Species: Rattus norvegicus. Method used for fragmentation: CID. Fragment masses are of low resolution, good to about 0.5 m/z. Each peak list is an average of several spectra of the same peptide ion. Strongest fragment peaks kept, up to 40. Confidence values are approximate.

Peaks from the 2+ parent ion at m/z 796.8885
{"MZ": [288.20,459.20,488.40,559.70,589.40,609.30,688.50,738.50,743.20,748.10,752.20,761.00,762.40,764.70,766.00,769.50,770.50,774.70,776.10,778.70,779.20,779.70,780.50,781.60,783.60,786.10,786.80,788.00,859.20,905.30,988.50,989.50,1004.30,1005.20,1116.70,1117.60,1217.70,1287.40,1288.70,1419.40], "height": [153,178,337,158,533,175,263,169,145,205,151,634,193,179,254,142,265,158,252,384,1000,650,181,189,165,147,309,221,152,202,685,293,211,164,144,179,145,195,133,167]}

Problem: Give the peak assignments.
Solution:
| m/z | ion |
|---|---|
| 288.20 | y2 +LR |
| 488.40 | y4 +SI |
| 589.40 | y5 +T |
| 688.50 | y6 +V |
| 988.50 | y9 +GNE |
| 1116.70 | y10 +Q |
| 1217.70 | y11 +T |
| 609.30 | y11²⁺ |
| 776.10 | b7 |
| 905.30 | b8 +E |
| 1004.30 | b9 +V |
| 459.20 | b4-H2O |
| 1287.40 | b12-H2O |
| 989.50 | y9 13C |
| 1005.20 | b9 13C |

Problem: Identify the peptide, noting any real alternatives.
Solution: C[+57.0215]NTTQGNEVTSILR
Reliability: almost certain, 99%

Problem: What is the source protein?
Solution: Alkaline phosphatase, tissue-nonspecific isozyme (Alpl, P08289), residues 139 to 152.